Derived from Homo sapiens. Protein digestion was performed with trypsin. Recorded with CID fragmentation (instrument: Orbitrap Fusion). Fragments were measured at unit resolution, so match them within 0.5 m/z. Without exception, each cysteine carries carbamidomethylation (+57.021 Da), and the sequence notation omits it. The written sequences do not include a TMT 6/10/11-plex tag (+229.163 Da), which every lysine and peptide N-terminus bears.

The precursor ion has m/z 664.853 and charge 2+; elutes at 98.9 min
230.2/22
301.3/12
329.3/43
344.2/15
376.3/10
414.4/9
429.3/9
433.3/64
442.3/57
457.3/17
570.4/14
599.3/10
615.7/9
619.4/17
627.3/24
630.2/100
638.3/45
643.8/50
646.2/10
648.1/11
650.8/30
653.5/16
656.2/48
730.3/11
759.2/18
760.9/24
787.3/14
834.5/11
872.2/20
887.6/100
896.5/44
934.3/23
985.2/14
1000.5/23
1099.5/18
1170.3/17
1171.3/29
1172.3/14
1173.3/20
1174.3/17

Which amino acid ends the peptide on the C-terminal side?
Arginine, written R.

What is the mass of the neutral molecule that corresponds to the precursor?
First m/z − 1.00728, then × 2: 1327.691 Da.

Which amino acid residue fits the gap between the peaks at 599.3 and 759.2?
They sit 159.9 apart, and that matches cysteine (C) with carbamidomethylation (residue mass 160.0).

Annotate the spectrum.
b1 344.2
a2 429.3
b2 457.3
b3 570.4
y5 599.3
parent-H2O²⁺ 656.2
b4 730.3
y6 759.2
b5 787.3
y7 872.2
b6 934.3
y8 985.2

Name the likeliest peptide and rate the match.
NLLCGFYGR
Match confidence: 0.99

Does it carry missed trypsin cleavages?
It has none.

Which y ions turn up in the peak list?
y5, y6, y7 and y8.